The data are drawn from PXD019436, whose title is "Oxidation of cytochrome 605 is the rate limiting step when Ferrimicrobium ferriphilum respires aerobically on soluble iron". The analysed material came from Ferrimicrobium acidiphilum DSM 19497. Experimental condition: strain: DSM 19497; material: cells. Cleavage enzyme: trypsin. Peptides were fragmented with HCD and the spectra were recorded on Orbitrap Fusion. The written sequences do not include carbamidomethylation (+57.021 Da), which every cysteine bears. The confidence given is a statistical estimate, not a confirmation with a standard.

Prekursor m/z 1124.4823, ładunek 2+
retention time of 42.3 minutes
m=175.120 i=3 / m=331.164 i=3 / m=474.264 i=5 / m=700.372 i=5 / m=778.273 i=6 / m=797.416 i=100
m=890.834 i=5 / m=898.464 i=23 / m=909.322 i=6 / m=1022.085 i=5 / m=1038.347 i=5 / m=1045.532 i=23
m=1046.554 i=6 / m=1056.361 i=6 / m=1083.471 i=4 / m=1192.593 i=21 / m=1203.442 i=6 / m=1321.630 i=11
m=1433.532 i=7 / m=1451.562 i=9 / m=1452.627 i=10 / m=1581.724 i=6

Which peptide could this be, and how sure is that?
- EFDQM(+15.99)EMEFFTPPELADR [confident]

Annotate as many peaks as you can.
175.120 is y(1) | 474.264 is y(4) | 700.372 is y(6) | 778.273 is b(6)-H2O | 797.416 is y(7) | 898.464 is y(8) | 909.322 is b(7)-H2O | 1038.347 is b(8)-H2O | 1045.532 is y(9) | 1056.361 is b(8) | 1192.593 is y(10) | 1203.442 is b(9) | 1321.630 is y(11) | 1433.532 is b(11)-H2O | 1451.562 is b(11) | 1581.724 is y(13)

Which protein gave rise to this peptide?
Glycine--tRNA ligase (glyQS, A0A0D8FUN0), residues 191 to 208.